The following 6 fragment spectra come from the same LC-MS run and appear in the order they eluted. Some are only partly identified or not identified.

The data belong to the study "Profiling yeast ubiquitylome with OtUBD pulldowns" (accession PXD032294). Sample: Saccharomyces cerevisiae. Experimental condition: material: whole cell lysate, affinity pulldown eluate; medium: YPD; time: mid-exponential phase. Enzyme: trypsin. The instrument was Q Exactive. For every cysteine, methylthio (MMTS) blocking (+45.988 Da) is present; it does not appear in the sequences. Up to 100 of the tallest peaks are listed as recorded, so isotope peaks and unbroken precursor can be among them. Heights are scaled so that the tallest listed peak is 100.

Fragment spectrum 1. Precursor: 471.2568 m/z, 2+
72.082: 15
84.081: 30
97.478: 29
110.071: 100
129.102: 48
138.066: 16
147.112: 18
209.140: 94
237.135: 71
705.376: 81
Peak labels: 110.071: Imm-H, 209.140: a2, 705.376: y6, 237.135: b2, 129.102: y1-H2O, 84.081: Imm-K-NH3, 147.112: y1, 72.082: Imm-V
Peptide call: HVITENTK, leaning

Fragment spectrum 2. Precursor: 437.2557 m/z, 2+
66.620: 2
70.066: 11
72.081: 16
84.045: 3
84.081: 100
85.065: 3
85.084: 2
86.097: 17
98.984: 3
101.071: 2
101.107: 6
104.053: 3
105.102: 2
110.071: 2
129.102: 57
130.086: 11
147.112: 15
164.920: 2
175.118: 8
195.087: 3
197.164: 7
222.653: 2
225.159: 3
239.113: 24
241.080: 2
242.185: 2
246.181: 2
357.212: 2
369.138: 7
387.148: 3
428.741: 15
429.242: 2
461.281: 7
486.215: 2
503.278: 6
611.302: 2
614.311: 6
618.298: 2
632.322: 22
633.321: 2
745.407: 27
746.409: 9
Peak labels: 84.081: Imm-K-NH3, 129.102: y1-H2O, 745.407: y6, 632.322: y5, 86.097: Imm-L/I, 72.081: Imm-V, 147.112: y1, 428.741: p-NH3^2, 130.086: y1-NH3, 746.409: y6 M+1, 369.138: int(EEQ-H2O), 503.278: y4, 101.107: a1, 614.311: y5-H2O, 84.045: Imm-E-H2O, 387.148: int(EEQ), 225.159: b2-NH3, 633.321: y5 M+1, 429.242: p-NH3^2 M+1, 246.181: y2, 357.212: y3-NH3, 611.302: b5-NH3, 85.084: Imm-K-NH3 M+1, 486.215: int(EEQV), 242.185: b2, 101.071: Imm-Q
Peptide call: KLEEQVK, fairly confident
Modified residues: none | Precursor error: +0.1 ppm | Backbone bonds with an ion: 5 of 6 | From protein: Cell division control protein 12 (CDC12, P32468) | Protein positions: 391-397

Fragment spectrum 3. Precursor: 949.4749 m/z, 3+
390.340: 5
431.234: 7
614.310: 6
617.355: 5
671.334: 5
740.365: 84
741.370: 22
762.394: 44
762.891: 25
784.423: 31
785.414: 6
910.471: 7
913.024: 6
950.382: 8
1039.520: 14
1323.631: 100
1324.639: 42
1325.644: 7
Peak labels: no ion series assigned
Peptide call: not identified

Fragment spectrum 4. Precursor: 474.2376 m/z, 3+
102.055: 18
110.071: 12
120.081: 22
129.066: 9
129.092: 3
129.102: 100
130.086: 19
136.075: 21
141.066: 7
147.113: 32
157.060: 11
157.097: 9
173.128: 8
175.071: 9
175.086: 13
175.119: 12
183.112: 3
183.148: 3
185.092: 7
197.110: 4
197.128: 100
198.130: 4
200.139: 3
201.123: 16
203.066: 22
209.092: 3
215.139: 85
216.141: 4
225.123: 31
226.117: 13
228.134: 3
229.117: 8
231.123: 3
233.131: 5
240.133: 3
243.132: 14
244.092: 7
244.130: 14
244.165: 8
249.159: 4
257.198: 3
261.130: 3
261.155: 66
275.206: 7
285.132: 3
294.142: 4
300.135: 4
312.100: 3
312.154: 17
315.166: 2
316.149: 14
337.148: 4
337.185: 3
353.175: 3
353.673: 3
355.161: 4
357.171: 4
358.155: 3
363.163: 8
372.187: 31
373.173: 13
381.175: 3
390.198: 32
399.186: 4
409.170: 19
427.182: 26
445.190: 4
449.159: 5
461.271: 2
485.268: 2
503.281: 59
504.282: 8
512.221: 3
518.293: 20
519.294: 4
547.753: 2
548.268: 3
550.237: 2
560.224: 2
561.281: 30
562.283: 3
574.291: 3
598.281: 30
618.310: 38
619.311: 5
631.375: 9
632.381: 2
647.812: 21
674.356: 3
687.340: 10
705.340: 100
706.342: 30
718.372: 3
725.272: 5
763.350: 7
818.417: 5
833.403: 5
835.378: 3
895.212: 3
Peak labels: no ion series assigned
Peptide call: none found

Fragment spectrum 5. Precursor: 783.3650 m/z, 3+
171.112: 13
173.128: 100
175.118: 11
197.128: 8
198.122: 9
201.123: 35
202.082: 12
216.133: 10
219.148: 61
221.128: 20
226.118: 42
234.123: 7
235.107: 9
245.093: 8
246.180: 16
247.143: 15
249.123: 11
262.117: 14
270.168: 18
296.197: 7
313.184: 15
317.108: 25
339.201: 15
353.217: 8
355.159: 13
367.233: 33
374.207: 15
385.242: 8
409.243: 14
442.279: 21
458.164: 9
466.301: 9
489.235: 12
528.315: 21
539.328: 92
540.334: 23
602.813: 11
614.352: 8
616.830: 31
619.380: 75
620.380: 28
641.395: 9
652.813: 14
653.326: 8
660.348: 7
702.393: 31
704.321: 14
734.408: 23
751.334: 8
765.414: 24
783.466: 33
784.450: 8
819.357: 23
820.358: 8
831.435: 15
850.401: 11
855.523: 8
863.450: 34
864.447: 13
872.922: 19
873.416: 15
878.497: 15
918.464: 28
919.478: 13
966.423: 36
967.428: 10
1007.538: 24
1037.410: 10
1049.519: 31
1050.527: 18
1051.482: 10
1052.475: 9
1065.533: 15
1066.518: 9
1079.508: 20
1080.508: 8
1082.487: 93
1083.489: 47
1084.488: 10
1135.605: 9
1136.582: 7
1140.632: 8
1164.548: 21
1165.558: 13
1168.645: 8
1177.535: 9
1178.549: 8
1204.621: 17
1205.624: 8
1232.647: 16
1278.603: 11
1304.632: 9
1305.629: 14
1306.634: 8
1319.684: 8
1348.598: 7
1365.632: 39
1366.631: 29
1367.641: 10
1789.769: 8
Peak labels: no ion series assigned
Peptide call: no reliable match

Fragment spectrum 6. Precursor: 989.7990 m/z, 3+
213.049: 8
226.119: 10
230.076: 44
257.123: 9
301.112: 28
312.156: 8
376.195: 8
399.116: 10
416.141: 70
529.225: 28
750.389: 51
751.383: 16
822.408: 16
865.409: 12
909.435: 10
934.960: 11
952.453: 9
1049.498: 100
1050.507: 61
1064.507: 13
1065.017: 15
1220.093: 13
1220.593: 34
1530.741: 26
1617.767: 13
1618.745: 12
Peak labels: no ion series assigned
Peptide call: none found